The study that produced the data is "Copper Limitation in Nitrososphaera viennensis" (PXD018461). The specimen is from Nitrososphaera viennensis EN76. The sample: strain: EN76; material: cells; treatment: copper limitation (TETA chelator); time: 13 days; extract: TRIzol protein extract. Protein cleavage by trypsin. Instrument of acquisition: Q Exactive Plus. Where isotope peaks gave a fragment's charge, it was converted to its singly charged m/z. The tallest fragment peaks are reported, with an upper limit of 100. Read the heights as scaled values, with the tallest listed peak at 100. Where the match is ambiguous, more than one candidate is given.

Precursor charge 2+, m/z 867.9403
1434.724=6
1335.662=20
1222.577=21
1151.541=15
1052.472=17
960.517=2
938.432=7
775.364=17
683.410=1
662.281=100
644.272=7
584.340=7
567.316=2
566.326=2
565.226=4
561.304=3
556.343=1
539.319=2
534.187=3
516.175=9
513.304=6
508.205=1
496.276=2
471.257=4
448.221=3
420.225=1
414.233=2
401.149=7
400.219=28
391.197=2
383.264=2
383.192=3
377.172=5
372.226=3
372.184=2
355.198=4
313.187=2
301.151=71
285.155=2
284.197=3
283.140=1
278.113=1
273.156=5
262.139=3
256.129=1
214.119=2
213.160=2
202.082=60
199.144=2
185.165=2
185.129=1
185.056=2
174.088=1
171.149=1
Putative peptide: SNVVIAVNYLPGMDDK
Match confidence: 0.99
PTMs: none
Molecular formula: C76H123N19O25S
Calculated mass: 1733.8658 Da
Precursor mass error: +0.1 ppm
Share of listed intensity explained: 94%
Cleavages seen: 12 of 15
Source protein: Uncharacterized aminotransferase OR putativesoluble hydrogenase, small subunit (NVIE_011960, A0A060HFQ8)
Protein's organism: Nitrososphaera viennensis
Neutral mass: 1733.866 Da
Residues the ladder does not order: S1-N2, M13-D14, D15-K16
Fragment assignments: int(VV-CO) = 171.15, a2 = 174.09, b2-NH3 = 185.06, int(IA) = 185.13, int(VI-CO) = 185.17, int(VV) = 199.14, b2 = 202.08, int(VI) = 213.16, int(NV) = 214.12, y2 = 262.14, a3 = 273.16, int(NY) = 278.11, b3-H2O = 283.14, int(VIA) = 284.20, int(AVN) = 285.16, b3 = 301.15, int(NVV) = 313.19, a4 = 372.23, b4-NH3 = 383.19, int(VVIA) = 383.26, int(NYL) = 391.20, b4 = 400.22, int(PGMD) = 401.15, int(AVNY) = 448.22, b5-NH3 = 496.28, y4 = 508.21, b5 = 513.30, int(PGMDD) = 516.18, a6 = 556.34, y5 = 565.23, b6-H2O = 566.33, b6-NH3 = 567.32, b6 = 584.34, y6-H2O = 644.27, y6 = 662.28, b7 = 683.41, y7 = 775.36, y8 = 938.43, b9 = 960.52, y9 = 1052.47, y10 = 1151.54, y11 = 1222.58, y12 = 1335.66, y13 = 1434.72